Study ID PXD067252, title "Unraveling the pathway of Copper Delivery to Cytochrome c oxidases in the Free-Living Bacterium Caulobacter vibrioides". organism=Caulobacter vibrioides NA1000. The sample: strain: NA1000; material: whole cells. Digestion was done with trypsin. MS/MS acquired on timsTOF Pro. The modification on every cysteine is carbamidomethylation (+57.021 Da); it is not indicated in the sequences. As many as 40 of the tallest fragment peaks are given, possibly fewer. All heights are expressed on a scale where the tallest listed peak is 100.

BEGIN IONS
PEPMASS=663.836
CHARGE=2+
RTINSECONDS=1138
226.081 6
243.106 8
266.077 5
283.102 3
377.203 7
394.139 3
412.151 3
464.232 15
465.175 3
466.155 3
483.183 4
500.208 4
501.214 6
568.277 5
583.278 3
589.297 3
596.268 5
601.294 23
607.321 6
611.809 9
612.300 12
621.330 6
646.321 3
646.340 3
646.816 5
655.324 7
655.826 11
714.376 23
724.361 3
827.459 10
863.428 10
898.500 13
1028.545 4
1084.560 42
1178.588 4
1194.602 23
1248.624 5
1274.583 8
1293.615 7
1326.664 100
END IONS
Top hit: NQGEAILHSTEK - near certain
Modified residues: none; Theoretical neutral mass: 1325.6575 Da; Intensity explained: 76%; Cleavages seen: 7 of 11; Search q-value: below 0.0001
Peaks accounted for: b2-17 at 226.081 | b2 at 243.106 | b3-17 at 283.102 | y3 at 377.203 | b4-17 at 412.151 | y4 at 464.232 | b5-17 at 483.183 | b5 at 500.208 | y5-18 at 583.278 | b6-17 at 596.268 | y5 at 601.294 | prec-17^2 at 655.324 | prec-17^2 13C at 655.826 | y6 at 714.376 | y7 at 827.459 | b8 at 863.428 | y8 at 898.500 | y10 at 1084.560 | y11-18 at 1194.602 | prec at 1326.664